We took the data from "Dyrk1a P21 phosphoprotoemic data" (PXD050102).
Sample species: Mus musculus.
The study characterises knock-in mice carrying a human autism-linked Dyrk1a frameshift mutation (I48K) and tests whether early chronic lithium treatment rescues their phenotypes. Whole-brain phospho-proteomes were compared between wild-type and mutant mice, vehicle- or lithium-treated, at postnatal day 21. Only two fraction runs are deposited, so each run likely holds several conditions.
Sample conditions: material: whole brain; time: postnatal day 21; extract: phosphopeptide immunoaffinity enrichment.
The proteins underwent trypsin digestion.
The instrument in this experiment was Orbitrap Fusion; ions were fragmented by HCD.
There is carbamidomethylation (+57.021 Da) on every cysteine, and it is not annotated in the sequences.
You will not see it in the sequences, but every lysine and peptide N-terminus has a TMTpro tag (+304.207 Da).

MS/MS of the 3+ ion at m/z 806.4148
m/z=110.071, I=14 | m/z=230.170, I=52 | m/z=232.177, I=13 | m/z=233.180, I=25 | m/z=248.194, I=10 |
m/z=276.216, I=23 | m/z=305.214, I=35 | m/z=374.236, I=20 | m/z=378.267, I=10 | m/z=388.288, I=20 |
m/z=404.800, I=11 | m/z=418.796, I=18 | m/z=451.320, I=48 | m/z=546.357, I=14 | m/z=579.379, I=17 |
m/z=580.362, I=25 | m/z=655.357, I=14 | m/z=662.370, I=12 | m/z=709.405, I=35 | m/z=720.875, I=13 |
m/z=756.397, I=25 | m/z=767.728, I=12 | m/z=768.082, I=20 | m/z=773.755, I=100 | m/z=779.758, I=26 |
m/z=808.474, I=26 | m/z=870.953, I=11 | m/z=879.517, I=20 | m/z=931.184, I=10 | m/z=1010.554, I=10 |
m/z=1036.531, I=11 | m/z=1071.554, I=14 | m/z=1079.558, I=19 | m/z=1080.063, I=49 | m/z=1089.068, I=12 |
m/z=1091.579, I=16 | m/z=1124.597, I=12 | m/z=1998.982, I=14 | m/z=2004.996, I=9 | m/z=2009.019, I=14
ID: S[Phospho]MEKENMAVEEK (0.99)
PTMs: phosphorylation on S1
Elemental formula: C81[13C]21H173N18[15N]6O35PS2
Calculated monoisotopic mass: 2416.2201 Da
Bond coverage: 7 of 11
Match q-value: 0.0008
Identified fragments:
- whole tag, 305.214
- y1, 451.320
- y2, 580.362
- b6-H3PO4 2+, 655.357
- y3, 709.405
- b7-H3PO4 2+, 720.875
- b8-H3PO4 2+, 756.397
- parent-H3PO4 3+, 773.755
- y4, 808.474
- y5, 879.517
- y6, 1010.554
- y7, 1124.597